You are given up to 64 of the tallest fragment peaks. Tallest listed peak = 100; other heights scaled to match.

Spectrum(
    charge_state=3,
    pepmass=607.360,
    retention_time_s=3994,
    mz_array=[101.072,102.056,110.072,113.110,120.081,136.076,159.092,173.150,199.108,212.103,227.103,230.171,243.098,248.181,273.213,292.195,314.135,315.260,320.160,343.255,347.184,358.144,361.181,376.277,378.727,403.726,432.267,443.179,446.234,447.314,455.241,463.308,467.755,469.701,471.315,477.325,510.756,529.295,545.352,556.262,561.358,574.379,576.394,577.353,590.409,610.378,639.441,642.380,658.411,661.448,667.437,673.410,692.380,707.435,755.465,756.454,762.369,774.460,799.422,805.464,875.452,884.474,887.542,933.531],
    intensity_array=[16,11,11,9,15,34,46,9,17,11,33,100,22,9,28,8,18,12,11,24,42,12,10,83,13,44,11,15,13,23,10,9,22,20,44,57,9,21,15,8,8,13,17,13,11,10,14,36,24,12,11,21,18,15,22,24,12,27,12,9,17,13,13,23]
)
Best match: [+229.1629]-TTLQTLPEMVTK[+229.1629]
Confidence: firm, 99%
Elemental formula: C75[13C]8H144N16[15N]2O24S
Calculated mass: 1819.0531 Da
Cleavages seen: 9 of 11
Organism: Oreochromis niloticus
Neutral mass: 1819.058 Da
Order not fixed by the main ion series: T1-T2, P7-E8
Fragment matches:
- 101.07: Imm-Q
- 102.06: Imm-E
- 230.17: tag ion
- 358.14: int PEM
- 376.28: y1
- 432.27: b2
- 477.33: y2
- 545.35: b3
- 576.39: y3
- 673.41: b4
- 707.44: y4
- 756.45: b5-18
- 774.46: b5
- 887.54: b6
- 933.53: y6

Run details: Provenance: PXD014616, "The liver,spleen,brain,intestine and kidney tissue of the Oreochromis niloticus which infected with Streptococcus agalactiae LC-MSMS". Species sampled: Oreochromis niloticus niloticus. Sample details: fraction: 5. Proteolysis was carried out with trypsin. MS/MS on Q Exactive, fragmentation by HCD.